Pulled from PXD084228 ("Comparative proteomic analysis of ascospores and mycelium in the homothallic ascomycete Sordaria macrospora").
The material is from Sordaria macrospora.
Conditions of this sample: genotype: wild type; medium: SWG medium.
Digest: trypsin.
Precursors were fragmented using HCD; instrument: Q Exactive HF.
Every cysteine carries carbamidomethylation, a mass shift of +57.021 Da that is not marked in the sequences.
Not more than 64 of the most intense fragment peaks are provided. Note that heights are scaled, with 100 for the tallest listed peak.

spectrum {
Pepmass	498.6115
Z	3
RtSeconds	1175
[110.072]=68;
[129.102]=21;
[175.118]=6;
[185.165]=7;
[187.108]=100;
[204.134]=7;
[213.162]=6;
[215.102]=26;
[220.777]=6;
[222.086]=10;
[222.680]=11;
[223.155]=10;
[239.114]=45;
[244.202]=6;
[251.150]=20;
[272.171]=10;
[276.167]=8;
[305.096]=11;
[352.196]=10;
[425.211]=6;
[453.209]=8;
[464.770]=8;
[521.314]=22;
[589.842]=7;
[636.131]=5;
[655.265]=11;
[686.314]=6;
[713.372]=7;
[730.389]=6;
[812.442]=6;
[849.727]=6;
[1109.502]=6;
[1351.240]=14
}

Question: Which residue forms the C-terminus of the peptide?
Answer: It is arginine (R).

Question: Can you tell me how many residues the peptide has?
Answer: 13 residues in total.

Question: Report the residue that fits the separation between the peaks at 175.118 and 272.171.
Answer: Taking the difference yields 97.053, in agreement with proline (P), residue mass 97.053.

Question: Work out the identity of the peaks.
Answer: {"y1 +R": 175.118, "y2 +P": 272.171, "y6": 730.389, "y8++ +VV": 464.770, "y9++ +L": 521.314, "y10++ +H": 589.842, "b2 +DV": 215.102, "b4 +TH": 453.209, "y6-NH3": 713.372, "y7-NH3": 812.442, "a2": 187.108, "a4": 425.211, "int(LV-CO)": 185.165, "int(LV)": 213.162, "int(HL-CO)": 223.155, "int(TH)": 239.114, "int(HL)": 251.150, "int(THL)": 352.196, "immonium H": 110.072}

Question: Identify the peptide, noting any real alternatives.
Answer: DVTHLVVSSQRPR (prob. 99%)

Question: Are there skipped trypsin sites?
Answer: No missed cleavages.

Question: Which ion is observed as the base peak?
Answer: The peak at m/z 187.108 is assigned to a2, which represents the first 2 residues (DV), charge 1+, minus CO.